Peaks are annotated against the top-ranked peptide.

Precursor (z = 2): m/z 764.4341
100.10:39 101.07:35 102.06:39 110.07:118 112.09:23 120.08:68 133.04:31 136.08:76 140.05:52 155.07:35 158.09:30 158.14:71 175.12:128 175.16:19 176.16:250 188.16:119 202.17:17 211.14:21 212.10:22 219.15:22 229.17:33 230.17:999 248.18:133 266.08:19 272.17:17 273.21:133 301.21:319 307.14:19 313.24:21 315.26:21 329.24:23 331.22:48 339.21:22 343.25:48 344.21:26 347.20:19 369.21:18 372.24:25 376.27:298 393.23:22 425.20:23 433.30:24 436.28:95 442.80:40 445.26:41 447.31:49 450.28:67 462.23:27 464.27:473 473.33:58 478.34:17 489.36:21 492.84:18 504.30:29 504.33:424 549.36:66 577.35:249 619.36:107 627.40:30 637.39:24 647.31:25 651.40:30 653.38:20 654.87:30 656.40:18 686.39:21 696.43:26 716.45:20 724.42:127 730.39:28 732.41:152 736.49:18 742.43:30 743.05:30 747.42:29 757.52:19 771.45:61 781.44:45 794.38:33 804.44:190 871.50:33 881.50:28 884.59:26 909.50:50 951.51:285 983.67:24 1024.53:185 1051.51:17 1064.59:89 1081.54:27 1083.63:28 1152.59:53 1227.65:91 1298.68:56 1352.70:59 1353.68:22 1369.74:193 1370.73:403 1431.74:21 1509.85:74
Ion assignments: Imm-Q 101.07 | Imm-F 120.08 | Imm-Y 136.08 | tag ion 230.17 | a1 273.21 | b1 301.21 | y1 376.27 | a2 436.28 | y2 447.31 | b2 464.27 | y3 504.33 | a3 549.36 | b3 577.35 | y4 619.36 | a4 696.43 | b4 724.42 | y5-NH3 730.39 | y5 747.42 | b5 781.44 | y6 804.44 | b6 909.50 | y7 951.51 | b7 1024.53 | y8 1064.59 | b8 1081.54 | b9 1152.59 | y9 1227.65
Call: (tmt)-AYIFGQDGAK(tmt)
Conf.: firm
Modified residues: a TMT 6/10/11-plex tag on the N-terminus and a TMT 6/10/11-plex tag on K10
Calculated mass: 1526.8499 Da
Backbone bonds with an ion: 9 of 9
Protein match: Iron-sulfur cluster transfer protein NUBPL (NEMVEDRAFT_v1g98198, A7RYP8)
Residues: 199-208
Residues whose order the peaks leave open: none

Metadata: Species of origin: Nematostella vectensis. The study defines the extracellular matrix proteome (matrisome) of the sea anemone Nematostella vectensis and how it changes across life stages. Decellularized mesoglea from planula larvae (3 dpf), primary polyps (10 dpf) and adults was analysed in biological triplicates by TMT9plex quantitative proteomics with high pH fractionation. Digestion of the proteins employed trypsin. The instrument used was Q Exactive.